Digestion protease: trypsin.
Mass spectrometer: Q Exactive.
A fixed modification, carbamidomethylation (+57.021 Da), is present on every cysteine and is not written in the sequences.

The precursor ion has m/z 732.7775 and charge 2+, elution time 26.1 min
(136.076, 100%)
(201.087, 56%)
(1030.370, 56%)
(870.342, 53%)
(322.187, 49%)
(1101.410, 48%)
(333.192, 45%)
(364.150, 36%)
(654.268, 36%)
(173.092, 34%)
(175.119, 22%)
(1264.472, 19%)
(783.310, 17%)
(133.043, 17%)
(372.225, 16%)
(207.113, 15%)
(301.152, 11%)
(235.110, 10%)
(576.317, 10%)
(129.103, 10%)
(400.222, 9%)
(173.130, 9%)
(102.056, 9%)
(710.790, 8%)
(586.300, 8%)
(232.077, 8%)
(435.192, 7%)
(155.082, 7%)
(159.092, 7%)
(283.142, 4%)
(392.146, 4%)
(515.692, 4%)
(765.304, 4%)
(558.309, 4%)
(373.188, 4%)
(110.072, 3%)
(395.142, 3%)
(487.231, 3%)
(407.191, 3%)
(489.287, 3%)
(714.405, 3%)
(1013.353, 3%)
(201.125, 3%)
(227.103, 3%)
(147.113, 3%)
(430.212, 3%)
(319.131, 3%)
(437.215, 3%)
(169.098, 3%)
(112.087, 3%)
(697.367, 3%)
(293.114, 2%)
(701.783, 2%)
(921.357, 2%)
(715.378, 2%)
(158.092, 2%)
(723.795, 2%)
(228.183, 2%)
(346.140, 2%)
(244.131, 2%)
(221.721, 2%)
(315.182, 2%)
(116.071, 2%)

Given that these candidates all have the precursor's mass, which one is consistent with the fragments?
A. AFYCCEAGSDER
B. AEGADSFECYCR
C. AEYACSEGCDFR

C, peptide AEYACSEGCDFR. Matches (b and y ions) = 1 for A, 3 for B and 13 for C.

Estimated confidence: confident, 99%
Identified fragments:
Imm-Y 136.076
b2 201.087
y8 1030.370
y7 870.342
y2 322.187
y9 1101.410
b3 364.150
y5 654.268
a2 173.092
y1 175.119
y10 1264.472
y6 783.310
Imm-C(cam) 133.043
internal YA-CO 207.113
internal YA 235.110
Imm-E 102.056
internal AC 232.077
b4 435.192
y8^2 515.692
y6-H2O 765.304
a4 407.191
y8-NH3 1013.353
y3 437.215
Imm-R-NH3 112.087
internal EY 293.114
y1-NH3 158.092
b3-H2O 346.140